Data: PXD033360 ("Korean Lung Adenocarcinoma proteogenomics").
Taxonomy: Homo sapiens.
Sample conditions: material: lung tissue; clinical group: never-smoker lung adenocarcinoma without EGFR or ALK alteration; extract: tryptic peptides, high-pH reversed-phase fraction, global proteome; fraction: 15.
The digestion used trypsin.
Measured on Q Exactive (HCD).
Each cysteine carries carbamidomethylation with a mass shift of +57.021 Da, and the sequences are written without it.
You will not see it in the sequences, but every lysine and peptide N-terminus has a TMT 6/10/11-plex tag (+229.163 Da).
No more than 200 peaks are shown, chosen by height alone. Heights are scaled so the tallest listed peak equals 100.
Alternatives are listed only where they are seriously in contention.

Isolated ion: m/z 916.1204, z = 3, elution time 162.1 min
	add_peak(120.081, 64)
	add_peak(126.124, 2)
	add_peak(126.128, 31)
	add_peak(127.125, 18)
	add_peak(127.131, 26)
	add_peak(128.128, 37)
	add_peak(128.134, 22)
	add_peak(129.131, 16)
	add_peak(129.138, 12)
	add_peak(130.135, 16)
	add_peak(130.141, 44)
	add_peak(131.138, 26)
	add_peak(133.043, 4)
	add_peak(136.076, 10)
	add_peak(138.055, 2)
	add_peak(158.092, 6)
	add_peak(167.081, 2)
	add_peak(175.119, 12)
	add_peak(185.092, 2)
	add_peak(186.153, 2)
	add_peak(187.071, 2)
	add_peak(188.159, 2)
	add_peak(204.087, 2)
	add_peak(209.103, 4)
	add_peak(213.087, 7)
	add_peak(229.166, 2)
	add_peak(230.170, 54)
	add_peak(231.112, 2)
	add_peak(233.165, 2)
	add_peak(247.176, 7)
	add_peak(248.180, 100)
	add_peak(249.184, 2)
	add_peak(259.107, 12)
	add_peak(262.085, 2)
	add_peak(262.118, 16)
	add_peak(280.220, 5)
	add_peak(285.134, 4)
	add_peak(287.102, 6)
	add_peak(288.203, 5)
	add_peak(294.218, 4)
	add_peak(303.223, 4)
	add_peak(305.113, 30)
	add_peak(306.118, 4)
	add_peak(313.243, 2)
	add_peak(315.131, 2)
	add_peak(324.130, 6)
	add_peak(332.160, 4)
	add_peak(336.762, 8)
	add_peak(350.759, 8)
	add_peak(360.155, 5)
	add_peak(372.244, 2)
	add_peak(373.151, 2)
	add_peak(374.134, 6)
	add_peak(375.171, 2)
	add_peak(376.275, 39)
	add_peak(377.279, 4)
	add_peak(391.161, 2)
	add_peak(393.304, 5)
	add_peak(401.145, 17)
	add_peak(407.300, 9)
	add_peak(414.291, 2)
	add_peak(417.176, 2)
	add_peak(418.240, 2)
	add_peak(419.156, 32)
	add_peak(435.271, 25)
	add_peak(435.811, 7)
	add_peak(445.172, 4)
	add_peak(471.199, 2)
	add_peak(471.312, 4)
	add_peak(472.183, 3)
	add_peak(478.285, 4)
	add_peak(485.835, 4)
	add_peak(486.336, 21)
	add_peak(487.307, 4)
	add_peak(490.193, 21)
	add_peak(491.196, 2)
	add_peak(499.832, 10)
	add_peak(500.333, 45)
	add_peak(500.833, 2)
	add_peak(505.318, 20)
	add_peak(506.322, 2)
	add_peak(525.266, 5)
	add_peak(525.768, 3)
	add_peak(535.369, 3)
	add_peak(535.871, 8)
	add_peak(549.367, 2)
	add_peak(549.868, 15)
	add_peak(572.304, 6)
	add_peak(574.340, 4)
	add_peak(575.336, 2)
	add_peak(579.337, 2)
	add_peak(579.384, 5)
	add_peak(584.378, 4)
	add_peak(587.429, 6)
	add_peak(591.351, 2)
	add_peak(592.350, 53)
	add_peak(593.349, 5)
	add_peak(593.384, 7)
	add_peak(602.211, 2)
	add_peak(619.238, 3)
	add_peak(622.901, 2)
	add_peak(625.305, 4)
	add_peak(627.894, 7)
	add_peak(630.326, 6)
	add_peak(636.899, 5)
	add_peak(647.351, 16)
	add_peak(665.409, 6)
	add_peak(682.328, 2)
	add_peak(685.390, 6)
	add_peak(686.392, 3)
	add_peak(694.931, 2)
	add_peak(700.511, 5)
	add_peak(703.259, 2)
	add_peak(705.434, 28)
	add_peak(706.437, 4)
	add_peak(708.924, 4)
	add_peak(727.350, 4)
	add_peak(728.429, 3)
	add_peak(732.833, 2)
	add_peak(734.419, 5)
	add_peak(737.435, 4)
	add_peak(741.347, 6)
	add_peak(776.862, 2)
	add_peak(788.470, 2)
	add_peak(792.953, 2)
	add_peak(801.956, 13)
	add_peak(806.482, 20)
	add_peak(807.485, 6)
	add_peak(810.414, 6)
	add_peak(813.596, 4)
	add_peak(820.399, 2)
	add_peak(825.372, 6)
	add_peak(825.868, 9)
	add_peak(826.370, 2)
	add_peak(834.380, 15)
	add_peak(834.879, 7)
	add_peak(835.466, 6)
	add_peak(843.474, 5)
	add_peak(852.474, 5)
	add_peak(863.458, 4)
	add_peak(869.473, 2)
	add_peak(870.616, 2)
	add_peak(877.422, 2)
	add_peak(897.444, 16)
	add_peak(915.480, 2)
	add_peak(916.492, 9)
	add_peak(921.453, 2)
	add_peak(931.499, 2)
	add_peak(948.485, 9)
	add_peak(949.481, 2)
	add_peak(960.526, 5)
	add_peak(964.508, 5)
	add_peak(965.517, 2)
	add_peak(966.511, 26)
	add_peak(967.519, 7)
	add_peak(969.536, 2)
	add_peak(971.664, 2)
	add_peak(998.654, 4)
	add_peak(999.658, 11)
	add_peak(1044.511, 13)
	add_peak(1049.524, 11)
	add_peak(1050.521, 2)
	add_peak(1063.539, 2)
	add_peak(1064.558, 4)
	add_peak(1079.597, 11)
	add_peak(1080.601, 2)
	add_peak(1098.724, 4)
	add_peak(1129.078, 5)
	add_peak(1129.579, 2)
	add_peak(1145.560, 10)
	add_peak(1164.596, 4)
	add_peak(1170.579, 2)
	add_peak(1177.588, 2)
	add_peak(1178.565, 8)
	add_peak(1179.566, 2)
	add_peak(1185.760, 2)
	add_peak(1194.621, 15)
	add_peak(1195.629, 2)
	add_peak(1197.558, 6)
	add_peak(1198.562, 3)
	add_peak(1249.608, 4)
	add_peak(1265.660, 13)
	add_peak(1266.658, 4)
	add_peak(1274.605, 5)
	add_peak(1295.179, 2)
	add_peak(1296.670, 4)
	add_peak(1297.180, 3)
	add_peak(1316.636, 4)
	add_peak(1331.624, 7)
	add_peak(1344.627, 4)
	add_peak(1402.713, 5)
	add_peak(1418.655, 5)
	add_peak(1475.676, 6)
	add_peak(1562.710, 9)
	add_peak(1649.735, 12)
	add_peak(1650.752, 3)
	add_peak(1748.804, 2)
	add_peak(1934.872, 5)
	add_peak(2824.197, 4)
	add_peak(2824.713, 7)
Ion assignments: 376.275 (y1 +K), 505.318 (y2 +E), 592.350 (y3 +S), 705.434 (y4 +L), 806.482 (y5 +T), 966.511 (y6 +C), 1079.597 (y7 +I), 1194.621 (y8 +D), 1265.660 (y9 +A), 1402.713 (y10 +H), 820.399 (b5), 1197.558 (b8 +T[+27.9949]FT), 1344.627 (b9 +F), 741.347 (b10^2+ +H), 776.862 (b11^2+ +A), 834.380 (b12^2+ +D), 487.307 (y2-H2O), 574.340 (y3-H2O), 788.470 (y5-H2O), 1177.588 (y8-NH3), 732.833 (b10-NH3^2+), 1649.735 (b12-H2O), 825.372 (b12-H2O^2+), 825.868 (b12-NH3^2+), 478.285 (a2), 1316.636 (a9), 315.131 (int. NAE), 324.130 (int. HAD), 375.171 (int. ICT), 471.199 (int. FHAD), 490.193 (int. DICT), 120.081 (Imm-F), 133.043 (Imm-C(cam)), 230.170 (whole tag), 126.124 (reporter ion), 126.128 (reporter ion), 127.125 (reporter ion), 127.131 (reporter ion), 128.128 (reporter ion), 128.134 (reporter ion), 129.131 (reporter ion), 129.138 (reporter ion), 130.135 (reporter ion), 130.141 (reporter ion), 131.138 (reporter ion), 377.279 (y1 isotope), 491.196 (int. DICT isotope), 506.322 (y2 isotope), 593.349 (y3 isotope), 706.437 (y4 isotope), 807.485 (y5 isotope), 826.370 (b12-NH3^2+ isotope), 834.879 (b12^2+ isotope), 967.519 (y6 isotope), 1080.601 (y7 isotope), 1195.629 (y8 isotope), 1198.562 (b8 isotope), 1266.658 (y9 isotope), 1650.752 (b12-H2O isotope)
Top candidate: EFNAET[+27.9949]FTFHADICTLSEK (0.45) / EFNAETFT[+27.9949]FHADICTLSEK (0.40) / other (0.15)
Protein: Albumin (ALB, P02768)
Residues: 525-543
Measured neutral mass: 2745.339 Da